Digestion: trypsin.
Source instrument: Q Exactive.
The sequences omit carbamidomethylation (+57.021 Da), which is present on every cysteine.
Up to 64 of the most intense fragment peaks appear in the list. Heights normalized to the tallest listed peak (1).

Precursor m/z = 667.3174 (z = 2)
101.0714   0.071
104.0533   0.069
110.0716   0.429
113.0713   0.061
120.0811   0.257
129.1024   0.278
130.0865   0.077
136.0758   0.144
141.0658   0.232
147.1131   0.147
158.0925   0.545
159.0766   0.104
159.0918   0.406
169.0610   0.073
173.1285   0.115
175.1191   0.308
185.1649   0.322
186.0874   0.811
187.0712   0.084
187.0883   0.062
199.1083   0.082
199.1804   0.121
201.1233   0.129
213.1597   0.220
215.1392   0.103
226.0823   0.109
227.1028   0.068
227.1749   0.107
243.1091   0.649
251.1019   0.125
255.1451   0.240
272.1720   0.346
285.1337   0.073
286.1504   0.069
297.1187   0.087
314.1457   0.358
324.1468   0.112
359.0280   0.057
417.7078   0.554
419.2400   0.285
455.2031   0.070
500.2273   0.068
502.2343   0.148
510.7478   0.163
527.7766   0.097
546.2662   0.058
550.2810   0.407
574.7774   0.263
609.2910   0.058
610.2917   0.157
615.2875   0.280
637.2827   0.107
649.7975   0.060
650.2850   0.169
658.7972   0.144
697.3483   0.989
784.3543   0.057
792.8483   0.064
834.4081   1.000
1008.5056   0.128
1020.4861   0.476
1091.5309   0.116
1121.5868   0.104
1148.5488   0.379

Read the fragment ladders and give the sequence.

The precursor at m/z 667.3174 with charge 2+ has a neutral mass of 1332.620 Da.

We read the y series from the C-terminus, starting from water plus a proton (19.018):
y1 175.1191: +156.1013 = R
y2 272.1720: +97.0529 = P
y3 419.2400: +147.0680 = F
y4 550.2810: +131.0410 = M
y5 697.3483: +147.0673 = F
y6 834.4081: +137.0598 = H
y7 1020.4861: +186.0780 = W
y8 1091.5309: +71.0448 = A
y9 1148.5488: +57.0179 = G
Mass difference, last y ion to MH+: 185.08 = possibly A + N, or G + Q (order not shown)

b series, reading in from the N-terminus, initial value a proton (1.007):
b2 186.0874: +185.0801 = possibly A + N, or G + Q (order not shown)
b3 243.1091: +57.0217 = G
b4 314.1457: +71.0366 = A
b5 500.2273: +186.0816 = W
b6 637.2827: +137.0554 = H
b7 784.3543: +147.0716 = F

Together the steps give (185.0801 Da)GAWHFMFPR, with each open stretch written as its mass.

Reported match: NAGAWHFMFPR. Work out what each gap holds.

185.0801: NA, 185.080 by calculation
Peptide mass: 1332.619 Da (calculated).

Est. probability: 99%
Fragment matches: 104.0533: M immonium | 110.0716: H immonium | 120.0811: F immonium | 158.0925: a_2+ | 159.0918: W immonium | 169.0610: b_2-NH3+ | 175.1191: y_1+ | 186.0874: b_2+ | 187.0883: b_2+ isotope | 226.0823: b_3-NH3+ | 243.1091: b_3+ | 255.1451: y_2-NH3+ | 272.1720: y_2+ | 285.1337: int(HF) | 286.1504: a_4+ | 297.1187: b_4-NH3+ | 314.1457: b_4+ | 324.1468: int(WH) | 417.7078: y_6++ | 419.2400: y_3+ | 500.2273: b_5+ | 502.2343: y_7-NH3++ | 510.7478: y_7++ | 546.2662: y_8++ | 550.2810: y_4+ | 574.7774: y_9++ | 609.2910: a_6+ | 610.2917: y_10++ | 637.2827: b_6+ | 658.7972: precursor-NH3++ | 697.3483: y_5+ | 784.3543: b_7+ | 834.4081: y_6+ | 1020.4861: y_7+ | 1091.5309: y_8+ | 1148.5488: y_9+